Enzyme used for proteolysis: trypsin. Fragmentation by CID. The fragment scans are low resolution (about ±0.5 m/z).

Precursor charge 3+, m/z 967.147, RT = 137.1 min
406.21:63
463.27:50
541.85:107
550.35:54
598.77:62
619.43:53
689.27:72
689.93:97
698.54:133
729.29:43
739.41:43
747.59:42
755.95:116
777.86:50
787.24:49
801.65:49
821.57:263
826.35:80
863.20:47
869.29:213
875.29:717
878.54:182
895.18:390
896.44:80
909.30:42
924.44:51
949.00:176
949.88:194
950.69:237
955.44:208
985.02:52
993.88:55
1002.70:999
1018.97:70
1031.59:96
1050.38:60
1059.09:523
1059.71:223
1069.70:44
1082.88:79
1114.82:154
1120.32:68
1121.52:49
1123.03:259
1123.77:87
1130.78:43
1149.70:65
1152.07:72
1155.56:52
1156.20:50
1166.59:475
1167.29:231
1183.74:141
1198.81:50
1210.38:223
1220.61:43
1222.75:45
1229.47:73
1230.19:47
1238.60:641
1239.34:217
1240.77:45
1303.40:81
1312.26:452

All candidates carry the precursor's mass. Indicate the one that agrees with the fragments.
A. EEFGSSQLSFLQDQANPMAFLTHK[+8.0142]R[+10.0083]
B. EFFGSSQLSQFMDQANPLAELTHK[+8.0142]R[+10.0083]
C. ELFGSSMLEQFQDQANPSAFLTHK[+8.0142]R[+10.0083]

Answer B: EFFGSSQLSQFMDQANPLAELTHK[+8.0142]R[+10.0083]. Series b and y, matched ions: 5 for A, 16 for B and 1 for C.

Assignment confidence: 99%
Fragment assignments:
mz,ion
406.21,b3-H2O
463.27,b4-H2O
541.85,y9++
698.54,y12++
755.95,y13++
821.57,y14++
875.29,y23+++
878.54,b8-H2O
895.18,y15++
896.44,b8
949.00,b17-H2O++
955.44,a9
1002.70,y17++
1059.09,y18++
1114.82,b20++ or y19-NH3++
1123.03,y19++
1166.59,y20++
1210.38,y21++
1238.60,y22++
1303.40,y23-H2O++
1312.26,y23++